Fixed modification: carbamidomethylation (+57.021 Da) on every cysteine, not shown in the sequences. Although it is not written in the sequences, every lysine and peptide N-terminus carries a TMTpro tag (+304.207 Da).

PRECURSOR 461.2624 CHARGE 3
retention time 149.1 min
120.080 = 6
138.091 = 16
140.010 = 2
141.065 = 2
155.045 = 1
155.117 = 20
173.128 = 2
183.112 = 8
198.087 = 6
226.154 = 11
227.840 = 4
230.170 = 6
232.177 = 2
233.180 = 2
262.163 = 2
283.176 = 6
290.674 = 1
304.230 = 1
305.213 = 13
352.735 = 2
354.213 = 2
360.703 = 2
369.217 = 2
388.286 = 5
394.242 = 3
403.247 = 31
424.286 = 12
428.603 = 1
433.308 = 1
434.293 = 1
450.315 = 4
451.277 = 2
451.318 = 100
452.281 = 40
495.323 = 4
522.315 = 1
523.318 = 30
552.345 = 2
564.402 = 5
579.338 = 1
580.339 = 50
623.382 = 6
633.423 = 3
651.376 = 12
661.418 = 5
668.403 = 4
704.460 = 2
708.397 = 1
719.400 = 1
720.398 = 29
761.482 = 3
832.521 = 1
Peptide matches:
1. FAGAS(+79.97)IK 99%
Modifications: phosphorylation on S5
Theoretical neutral mass: 1380.7663 Da
Precursor error: -0.7 ppm
Bonds covered: 6 of 6
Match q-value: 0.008
Observed mass: 1380.765 Da
Peak identities: 451.318 y1 | 564.402 y2 | 452.281 b1 | 523.318 b2 | 580.339 b3 | 651.376 b4 | 433.308 y1-H2O | 434.293 y1-NH3 | 633.423 y3-H3PO4 | 704.460 y4-H3PO4 | 352.735 y4-H3PO4 2+ | 761.482 y5-H3PO4 | 832.521 y6-H3PO4 | 720.398 b5-H3PO4 | 424.286 a1 | 495.323 a2 | 552.345 a3 | 623.382 a4 | 428.603 precursor-H3PO4 3+ | 120.080 imm(F) | 305.213 cleaved tag

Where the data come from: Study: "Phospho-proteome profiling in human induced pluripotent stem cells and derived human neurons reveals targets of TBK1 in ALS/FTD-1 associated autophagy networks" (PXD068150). Species sampled: Homo sapiens. Recorded for this sample: method: TMTpro 18-plex, Orbitrap HCD MS2. Digestion of the proteins employed trypsin. Fragmentation = HCD.